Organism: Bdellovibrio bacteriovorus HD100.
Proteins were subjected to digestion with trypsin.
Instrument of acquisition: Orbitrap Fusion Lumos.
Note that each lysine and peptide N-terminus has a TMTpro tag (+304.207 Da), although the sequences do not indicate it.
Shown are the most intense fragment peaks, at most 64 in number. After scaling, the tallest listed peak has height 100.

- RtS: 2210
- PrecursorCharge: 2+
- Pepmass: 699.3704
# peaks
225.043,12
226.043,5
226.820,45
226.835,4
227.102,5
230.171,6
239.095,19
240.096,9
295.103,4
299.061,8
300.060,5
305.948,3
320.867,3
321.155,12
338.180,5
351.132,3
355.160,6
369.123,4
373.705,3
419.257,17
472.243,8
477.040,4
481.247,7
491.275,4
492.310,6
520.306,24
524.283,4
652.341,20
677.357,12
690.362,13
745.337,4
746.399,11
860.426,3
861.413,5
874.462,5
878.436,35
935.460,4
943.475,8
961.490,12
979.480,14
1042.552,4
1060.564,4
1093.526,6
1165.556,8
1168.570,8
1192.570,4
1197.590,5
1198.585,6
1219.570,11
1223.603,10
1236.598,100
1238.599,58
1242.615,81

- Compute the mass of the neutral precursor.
  1396.726 Da, from (m/z − 1.00728) × 2.

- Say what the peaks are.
  338.180 y2 +YR, 524.283 y4 +SV, 652.341 y5 +Q, 878.436 y7 +PE, 979.480 y8 +T, 419.257 b1 +N, 520.306 b2 +T, 746.399 b4 +PE, 874.462 b5 +Q, 961.490 b6 +S, 1060.564 b7 +V, 321.155 y2-NH3, 860.426 y7-H2O, 861.413 y7-NH3, 481.247 y8-H2O^2+, 943.475 b6-H2O, 1042.552 b7-H2O, 492.310 a2, 690.362 p-H2O^2+, 355.160 internal PEQ

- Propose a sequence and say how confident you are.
  NTPEQSVYR
Conf.: 99%
Competing matches: none in contention